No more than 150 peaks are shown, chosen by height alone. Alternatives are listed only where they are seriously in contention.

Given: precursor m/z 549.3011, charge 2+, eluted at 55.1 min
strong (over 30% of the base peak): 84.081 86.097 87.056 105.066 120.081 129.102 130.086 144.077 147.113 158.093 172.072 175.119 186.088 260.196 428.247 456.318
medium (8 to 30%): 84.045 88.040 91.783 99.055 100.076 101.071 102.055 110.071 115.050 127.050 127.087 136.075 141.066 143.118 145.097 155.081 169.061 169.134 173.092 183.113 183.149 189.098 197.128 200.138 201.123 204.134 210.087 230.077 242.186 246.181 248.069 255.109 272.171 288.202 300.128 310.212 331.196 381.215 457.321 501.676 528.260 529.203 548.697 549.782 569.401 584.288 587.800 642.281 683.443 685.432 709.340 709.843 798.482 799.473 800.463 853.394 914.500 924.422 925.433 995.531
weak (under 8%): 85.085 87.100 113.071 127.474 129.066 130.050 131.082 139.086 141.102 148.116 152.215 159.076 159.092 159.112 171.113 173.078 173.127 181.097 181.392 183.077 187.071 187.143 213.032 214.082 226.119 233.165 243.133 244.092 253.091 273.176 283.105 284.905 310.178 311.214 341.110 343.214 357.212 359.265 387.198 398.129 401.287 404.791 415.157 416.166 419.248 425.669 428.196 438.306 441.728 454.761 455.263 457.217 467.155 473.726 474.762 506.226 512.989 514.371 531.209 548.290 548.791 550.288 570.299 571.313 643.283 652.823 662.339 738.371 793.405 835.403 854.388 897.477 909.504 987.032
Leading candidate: (+57.02)-GGQDNIPVLK, 0.85; or something else, 0.15
Chemical formula: C47H80N14O16
Calculated monoisotopic mass: 1096.5877 Da
Precursor error: -0.0 ppm
Protein's organism: Mus musculus
Measured neutral mass: 1096.588 Da
Explained peaks:
84.045  Q-NH3 immonium
84.081  K-NH3 immonium
85.085  K-NH3 immonium+i
86.097  L/I immonium
87.056  a1
87.100  L/I immonium+i
88.040  D immonium
101.071  Q immonium
115.050  b1
129.102  y1-H2O
130.086  y1-NH3
144.077  a2
147.113  y1
148.116  y1+i
172.072  b2
173.078  b2+i
242.186  y2-H2O
260.196  y2
283.105  b3-NH3
300.128  b3
310.212  internal IPV
311.214  internal IPV+i
359.265  y3
398.129  b4-NH3
415.157  b4
438.306  y4-H2O
454.761  y8-H2O²⁺
455.263  y8-H2O²⁺+i
456.318  y4
457.321  y4+i
529.203  b5
569.401  y5
642.281  b6
643.283  b6+i
683.443  y6
798.482  y7
909.504  y8-NH3

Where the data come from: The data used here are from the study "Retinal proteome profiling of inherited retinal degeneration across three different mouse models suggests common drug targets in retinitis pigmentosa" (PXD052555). Derived from Mus musculus. Sample conditions: material: retina; genotype: wild type; health: healthy; time: postnatal day 38; setting: dark rearing to postnatal day 28, then cyclic light rearing for 9 days; sex: female. The digesting enzyme was trypsin. Instrument: Q Exactive, HCD.